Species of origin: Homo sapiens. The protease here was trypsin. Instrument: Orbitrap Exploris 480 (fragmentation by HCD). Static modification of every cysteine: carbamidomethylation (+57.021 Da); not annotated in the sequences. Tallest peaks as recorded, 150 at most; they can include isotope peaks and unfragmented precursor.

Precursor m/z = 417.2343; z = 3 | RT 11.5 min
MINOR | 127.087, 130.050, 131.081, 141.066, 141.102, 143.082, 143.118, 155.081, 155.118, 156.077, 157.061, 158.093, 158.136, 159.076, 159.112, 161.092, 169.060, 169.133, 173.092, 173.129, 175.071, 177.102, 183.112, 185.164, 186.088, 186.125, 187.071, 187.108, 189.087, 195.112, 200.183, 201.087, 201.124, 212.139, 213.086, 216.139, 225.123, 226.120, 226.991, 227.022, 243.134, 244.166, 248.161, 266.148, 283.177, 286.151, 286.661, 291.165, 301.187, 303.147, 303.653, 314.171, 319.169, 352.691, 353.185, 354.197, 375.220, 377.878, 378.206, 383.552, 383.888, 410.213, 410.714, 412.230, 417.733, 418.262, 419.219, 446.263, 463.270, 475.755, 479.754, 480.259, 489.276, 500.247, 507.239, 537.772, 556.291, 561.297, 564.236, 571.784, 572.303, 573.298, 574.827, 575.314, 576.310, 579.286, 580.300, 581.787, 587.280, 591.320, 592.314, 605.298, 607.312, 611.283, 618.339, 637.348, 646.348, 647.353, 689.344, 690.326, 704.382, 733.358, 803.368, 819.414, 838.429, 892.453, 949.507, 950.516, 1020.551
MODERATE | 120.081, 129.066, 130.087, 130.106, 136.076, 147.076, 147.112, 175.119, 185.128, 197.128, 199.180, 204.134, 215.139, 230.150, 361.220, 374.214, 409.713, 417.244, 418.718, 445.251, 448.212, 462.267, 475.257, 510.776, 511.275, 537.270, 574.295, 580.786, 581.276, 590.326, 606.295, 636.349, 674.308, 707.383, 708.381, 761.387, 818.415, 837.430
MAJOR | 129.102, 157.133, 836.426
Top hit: TKAIEAFREGK
Confidence: 0.99
Elemental formula: C55H92N16O17 | Intensity explained: 40% | Backbone bonds with an ion: 9 of 10 | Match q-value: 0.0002 | Protein: Probable ATP-dependent RNA helicase DDX41 (DDX41, Q9UJV9) | Position in protein: 472-482 | Neutral mass: 1248.681 Da
Matched peaks:
120.081 → immonium F
129.102 → y1-H2O
130.087 → y1-NH3
130.106 → y1-H2O isotope
147.112 → y1
186.125 → y2-H2O
187.108 → y2-NH3
204.134 → y2
212.139 → b2-H2O
230.150 → b2
283.177 → b3-H2O
301.187 → b3
314.171 → AIE internal
354.197 → y6++
383.552 → y10+++
383.888 → y10+++ isotope
409.713 → y7-H2O++
410.213 → y7-H2O++ isotope
410.714 → y7-H2O++ 2nd isotope
475.257 → y8++
475.755 → y8++ isotope
489.276 → y4
510.776 → y9++
511.275 → y9++ isotope
574.827 → y10++
618.339 → y5-H2O
636.349 → y5
637.348 → y5 isotope
707.383 → y6
708.381 → y6 isotope
818.415 → y7-H2O
819.414 → y7-H2O isotope
836.426 → y7
837.430 → y7 isotope
838.429 → y7 2nd isotope
949.507 → y8
950.516 → y8 isotope
1020.551 → y9
Apparently also in the isolation window: SSDRLDEAAQR, charge 3, m/z 416.54; its peaks: b2 175.071, y1 175.119, y3 374.214, y4 445.251, y5 574.295, b6 674.308